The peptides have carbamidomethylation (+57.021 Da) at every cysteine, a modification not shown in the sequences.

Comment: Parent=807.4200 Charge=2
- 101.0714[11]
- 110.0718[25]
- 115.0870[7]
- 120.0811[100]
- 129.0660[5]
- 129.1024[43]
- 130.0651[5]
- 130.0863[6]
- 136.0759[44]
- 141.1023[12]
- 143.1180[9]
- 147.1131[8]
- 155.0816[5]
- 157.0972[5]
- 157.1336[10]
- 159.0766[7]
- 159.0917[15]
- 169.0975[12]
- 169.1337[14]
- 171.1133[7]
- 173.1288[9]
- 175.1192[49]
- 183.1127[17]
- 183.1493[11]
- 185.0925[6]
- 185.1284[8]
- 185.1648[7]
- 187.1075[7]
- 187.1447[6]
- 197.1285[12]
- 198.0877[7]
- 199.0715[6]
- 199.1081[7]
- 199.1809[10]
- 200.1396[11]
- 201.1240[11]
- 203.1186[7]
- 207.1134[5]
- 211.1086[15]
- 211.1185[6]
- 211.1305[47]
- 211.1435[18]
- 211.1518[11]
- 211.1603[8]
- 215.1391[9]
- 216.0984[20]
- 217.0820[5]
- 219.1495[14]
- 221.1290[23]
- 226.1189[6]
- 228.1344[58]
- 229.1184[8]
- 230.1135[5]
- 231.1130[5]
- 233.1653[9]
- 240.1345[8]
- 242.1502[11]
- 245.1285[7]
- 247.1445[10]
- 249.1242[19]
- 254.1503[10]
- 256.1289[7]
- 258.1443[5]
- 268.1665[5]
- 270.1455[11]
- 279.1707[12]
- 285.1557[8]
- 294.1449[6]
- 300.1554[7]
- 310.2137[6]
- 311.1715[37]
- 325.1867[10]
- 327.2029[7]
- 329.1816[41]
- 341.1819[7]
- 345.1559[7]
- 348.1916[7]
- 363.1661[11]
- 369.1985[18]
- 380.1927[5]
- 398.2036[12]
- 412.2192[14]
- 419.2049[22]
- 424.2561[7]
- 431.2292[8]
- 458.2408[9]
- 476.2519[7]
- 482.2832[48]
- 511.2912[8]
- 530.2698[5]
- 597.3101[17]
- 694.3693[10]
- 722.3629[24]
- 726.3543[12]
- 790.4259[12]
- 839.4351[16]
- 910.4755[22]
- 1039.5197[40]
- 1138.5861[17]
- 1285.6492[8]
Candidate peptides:
- LNTFVEALEDIGHR - 99%
Chemical formula: C71H112N20O23
Calculated mass: 1612.8209 Da
Error: +2.8 ppm
Matched intensity: 41%
Backbone bonds with an ion: 11 of 13
Observed mass: 1612.825 Da
Peak labels: 110.0718 (immonium H); 120.0811 (immonium F); 175.1192 (y1); 200.1396 (a2); 211.1086 (b2-NH3); 228.1344 (b2); 300.1554 (int. VEA); 311.1715 (b3-H2O); 329.1816 (b3); 345.1559 (int. NTF-H2O); 348.1916 (int. TFV); 363.1661 (int. NTF); 369.1985 (y3); 458.2408 (b4-H2O); 476.2519 (b4); 482.2832 (y4); 597.3101 (y5); 726.3543 (y6); 839.4351 (y7); 910.4755 (y8); 1039.5197 (y9); 1138.5861 (y10); 1285.6492 (y11)

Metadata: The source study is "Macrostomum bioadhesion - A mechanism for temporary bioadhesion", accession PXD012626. Origin (species): Macrostomum lignano. The digesting enzyme was trypsin. The instrument in this experiment was Q Exactive; ions were fragmented by HCD.